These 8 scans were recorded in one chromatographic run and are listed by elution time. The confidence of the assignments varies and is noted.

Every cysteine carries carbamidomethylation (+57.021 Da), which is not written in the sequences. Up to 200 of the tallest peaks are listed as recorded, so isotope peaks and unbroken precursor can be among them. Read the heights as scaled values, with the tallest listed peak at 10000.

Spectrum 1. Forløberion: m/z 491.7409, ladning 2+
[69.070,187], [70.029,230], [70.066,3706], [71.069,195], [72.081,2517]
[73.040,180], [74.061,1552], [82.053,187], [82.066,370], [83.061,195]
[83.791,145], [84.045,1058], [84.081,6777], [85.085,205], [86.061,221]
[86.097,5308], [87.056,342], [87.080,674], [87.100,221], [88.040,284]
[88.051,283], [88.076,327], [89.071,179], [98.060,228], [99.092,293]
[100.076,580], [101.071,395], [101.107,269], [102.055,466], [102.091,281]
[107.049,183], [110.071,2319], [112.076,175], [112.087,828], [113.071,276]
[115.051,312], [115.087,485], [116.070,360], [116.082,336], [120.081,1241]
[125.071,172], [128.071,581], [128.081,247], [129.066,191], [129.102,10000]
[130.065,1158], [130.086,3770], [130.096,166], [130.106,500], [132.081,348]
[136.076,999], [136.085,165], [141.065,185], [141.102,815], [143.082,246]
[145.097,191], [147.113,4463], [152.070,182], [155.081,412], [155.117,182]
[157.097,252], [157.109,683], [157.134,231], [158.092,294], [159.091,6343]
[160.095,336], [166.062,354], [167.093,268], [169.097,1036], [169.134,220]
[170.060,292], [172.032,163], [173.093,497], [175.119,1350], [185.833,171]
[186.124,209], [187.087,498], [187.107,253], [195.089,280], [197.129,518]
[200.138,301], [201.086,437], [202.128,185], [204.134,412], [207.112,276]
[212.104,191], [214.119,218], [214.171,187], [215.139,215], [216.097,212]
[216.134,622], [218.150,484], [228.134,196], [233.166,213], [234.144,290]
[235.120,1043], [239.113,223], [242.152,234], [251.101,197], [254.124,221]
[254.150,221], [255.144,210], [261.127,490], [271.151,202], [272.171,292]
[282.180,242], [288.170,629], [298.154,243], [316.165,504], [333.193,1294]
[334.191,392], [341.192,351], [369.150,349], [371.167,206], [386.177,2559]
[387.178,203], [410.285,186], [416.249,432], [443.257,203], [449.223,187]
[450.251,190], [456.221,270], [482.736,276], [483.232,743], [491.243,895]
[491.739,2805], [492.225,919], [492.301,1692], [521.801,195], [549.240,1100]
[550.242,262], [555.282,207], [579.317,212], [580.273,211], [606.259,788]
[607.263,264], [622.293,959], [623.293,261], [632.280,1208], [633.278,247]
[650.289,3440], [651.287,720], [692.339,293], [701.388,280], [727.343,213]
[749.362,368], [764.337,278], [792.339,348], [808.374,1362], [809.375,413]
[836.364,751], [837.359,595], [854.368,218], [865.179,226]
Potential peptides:
* RNDYTWK	outside chance
What each peak is: 74.06 [Imm-T], 84.08 [Imm-K-NH3], 85.09 [Imm-K-NH3 iso1], 87.06 [Imm-N], 88.04 [Imm-D], 101.11 [Imm-K], 112.09 [Imm-R-NH3], 129.10 [y1-H2O], 130.09 [y1-NH3], 136.08 [Imm-Y], 147.11 [y1], 159.09 [Imm-W], 160.10 [Imm-W iso1], 254.12 [b2-NH3], 271.15 [b2], 316.17 [y2-NH3], 333.19 [y2], 369.15 [b3-NH3], 386.18 [b3], 387.18 [b3 iso1], 482.74 [parent-H2O++], 491.74 [parent++], 549.24 [b4], 550.24 [b4 iso1], 580.27 [y4-NH3], 622.29 [a5], 623.29 [a5 iso1], 632.28 [b5-H2O], 633.28 [b5-H2O iso1], 650.29 [b5], 651.29 [b5 iso1], 808.37 [a6], 809.38 [a6 iso1], 836.36 [b6]

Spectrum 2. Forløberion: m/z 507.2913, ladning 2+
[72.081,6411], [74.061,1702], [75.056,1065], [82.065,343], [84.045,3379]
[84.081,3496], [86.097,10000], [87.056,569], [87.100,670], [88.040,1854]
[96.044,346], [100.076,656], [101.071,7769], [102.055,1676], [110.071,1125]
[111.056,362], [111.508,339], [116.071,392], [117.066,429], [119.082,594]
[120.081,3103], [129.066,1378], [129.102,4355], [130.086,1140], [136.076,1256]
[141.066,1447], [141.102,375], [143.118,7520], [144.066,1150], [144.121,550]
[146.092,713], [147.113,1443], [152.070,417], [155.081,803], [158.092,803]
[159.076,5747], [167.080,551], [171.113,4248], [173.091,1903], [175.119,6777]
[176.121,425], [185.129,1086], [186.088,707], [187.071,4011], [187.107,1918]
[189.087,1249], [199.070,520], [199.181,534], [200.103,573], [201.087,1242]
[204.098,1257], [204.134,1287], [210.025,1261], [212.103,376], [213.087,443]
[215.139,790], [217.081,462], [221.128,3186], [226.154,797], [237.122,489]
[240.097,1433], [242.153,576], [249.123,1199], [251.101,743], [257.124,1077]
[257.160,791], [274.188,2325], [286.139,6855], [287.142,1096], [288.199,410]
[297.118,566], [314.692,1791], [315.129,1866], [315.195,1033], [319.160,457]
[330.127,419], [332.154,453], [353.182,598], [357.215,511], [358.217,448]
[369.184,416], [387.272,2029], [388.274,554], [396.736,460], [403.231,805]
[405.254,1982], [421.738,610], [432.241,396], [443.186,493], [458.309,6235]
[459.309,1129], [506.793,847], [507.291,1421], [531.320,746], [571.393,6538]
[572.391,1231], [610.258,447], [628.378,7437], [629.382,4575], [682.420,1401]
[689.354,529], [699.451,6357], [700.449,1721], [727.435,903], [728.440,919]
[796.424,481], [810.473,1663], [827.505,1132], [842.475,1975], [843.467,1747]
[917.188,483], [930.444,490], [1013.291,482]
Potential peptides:
* DAQQLAIVR	secure
What each peak is: 72.08 [Imm-V], 84.05 [Imm-Q-NH3], 86.10 [Imm-L/I], 87.10 [Imm-L/I iso1], 88.04 [a1], 101.07 [Imm-Q], 158.09 [y1-NH3], 159.08 [a2], 175.12 [y1], 176.12 [y1 iso1], 187.07 [b2], 257.16 [y2-NH3], 274.19 [y2], 297.12 [b3-H2O], 315.13 [b3], 387.27 [y3], 388.27 [y3 iso1], 443.19 [b4], 458.31 [y4], 459.31 [y4 iso1], 507.29 [parent++], 571.39 [y5], 572.39 [y5 iso1], 682.42 [y6-NH3], 699.45 [y6], 700.45 [y6 iso1], 827.51 [y7]

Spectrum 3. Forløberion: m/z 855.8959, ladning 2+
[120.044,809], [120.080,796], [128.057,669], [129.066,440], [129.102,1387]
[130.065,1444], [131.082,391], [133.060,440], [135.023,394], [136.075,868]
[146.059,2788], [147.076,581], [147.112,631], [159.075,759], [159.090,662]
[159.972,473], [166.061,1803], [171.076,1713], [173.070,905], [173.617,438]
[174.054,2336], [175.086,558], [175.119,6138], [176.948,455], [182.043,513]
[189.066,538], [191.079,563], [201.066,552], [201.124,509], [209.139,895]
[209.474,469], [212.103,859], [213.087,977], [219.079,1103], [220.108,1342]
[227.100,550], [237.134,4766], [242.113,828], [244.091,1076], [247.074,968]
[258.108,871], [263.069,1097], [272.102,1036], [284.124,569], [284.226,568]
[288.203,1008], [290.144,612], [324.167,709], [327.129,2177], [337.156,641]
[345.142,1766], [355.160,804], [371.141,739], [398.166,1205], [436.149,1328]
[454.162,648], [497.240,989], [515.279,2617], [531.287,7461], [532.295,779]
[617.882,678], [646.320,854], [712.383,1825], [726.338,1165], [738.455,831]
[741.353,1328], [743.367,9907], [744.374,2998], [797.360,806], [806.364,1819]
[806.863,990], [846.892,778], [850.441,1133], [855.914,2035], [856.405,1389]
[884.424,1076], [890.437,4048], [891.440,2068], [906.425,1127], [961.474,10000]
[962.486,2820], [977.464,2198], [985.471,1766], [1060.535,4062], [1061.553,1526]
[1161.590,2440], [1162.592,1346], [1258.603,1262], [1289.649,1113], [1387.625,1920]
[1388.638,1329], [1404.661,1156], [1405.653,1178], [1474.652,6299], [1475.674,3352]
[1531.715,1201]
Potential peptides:
* VHSECLTGDVFGSFR	probable
What each peak is: 120.08 [Imm-F], 175.12 [y1], 209.14 [a2], 237.13 [b2], 324.17 [b3], 712.38 [y6], 797.36 [y14-H2O++], 806.36 [y14++], 806.86 [y14++ iso1], 846.89 [parent-H2O++], 884.42 [y8], 985.47 [y9], 1258.60 [y11], 1387.63 [y12], 1388.64 [y12 iso1], 1474.65 [y13]

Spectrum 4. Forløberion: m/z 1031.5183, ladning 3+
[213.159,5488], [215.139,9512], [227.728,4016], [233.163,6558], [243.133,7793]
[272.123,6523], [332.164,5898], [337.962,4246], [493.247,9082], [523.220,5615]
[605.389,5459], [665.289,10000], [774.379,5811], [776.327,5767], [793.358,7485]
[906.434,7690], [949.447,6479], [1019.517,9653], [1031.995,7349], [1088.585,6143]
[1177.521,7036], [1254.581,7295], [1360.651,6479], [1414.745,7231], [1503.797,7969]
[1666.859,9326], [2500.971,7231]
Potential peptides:
* ELIQNTQSFIDHYTGLNVLLQGDMGTGK	probable
What each peak is: 213.16 [internal VL], 215.14 [a2], 243.13 [b2], 493.25 [y5], 665.29 [y7], 776.33 [y8-NH3], 793.36 [y8], 906.43 [y9], 1019.52 [y10], 1360.65 [y25-NH3++], 1503.80 [y15], 1666.86 [y16]

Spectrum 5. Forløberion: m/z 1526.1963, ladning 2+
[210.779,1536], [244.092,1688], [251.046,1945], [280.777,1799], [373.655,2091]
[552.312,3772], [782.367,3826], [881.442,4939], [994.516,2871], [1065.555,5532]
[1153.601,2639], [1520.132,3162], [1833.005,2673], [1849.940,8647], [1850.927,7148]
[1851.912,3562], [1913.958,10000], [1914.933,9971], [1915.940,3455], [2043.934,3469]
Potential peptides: unknown

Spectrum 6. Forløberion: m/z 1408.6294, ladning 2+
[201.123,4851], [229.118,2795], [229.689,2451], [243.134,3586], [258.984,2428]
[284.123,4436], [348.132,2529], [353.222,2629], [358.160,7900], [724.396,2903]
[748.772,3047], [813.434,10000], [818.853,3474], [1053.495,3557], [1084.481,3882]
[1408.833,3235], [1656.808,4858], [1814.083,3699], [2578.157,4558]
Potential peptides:
* DIEVPADIAESAEEAMDGCPVGVIEEA	uncertain
What each peak is: 201.12 [a2], 229.12 [b2], 284.12 [internal PAD], 358.16 [b3], 813.43 [y8], 1053.50 [b10]

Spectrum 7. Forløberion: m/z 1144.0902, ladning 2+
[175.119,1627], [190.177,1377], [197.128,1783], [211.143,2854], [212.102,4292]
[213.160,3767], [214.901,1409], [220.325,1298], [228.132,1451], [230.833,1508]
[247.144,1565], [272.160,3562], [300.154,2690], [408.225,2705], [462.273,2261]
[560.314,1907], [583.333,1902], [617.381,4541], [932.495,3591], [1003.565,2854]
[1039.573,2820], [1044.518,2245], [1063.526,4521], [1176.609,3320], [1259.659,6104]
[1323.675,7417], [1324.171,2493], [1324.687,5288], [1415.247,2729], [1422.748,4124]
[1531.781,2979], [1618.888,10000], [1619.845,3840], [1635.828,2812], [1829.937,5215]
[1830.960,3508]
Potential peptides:
* SAIADPNPVVFLMNQDLMALK	probable
What each peak is: 197.13 [internal PV], 212.10 [internal PN], 247.14 [internal VF], 272.16 [b3], 300.15 [internal IAD], 408.23 [internal PNPV], 462.27 [y4], 932.50 [y8], 1063.53 [y9], 1176.61 [y10], 1323.68 [y11], 1324.69 [y11 iso1], 1422.75 [y12]

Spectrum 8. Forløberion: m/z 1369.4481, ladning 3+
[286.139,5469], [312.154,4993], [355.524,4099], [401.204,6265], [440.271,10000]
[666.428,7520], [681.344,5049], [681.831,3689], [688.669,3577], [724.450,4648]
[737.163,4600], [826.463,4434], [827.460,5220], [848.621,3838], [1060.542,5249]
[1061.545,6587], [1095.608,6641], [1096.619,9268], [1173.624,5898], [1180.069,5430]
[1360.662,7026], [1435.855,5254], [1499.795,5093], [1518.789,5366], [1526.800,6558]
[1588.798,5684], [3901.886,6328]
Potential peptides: unassigned

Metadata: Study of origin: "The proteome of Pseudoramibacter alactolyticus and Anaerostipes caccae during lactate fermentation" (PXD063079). The study's record names Anaerostipes caccae and Pseudoramibacter alactolyticus. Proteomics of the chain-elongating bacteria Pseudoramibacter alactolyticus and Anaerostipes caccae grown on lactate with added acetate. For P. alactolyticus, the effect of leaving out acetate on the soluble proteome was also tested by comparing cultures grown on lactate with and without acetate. Conditions of this sample: material: cells; time: mid-exponential phase. Cleaved with trypsin. Instrument used: Q Exactive. Fragmentation used: HCD.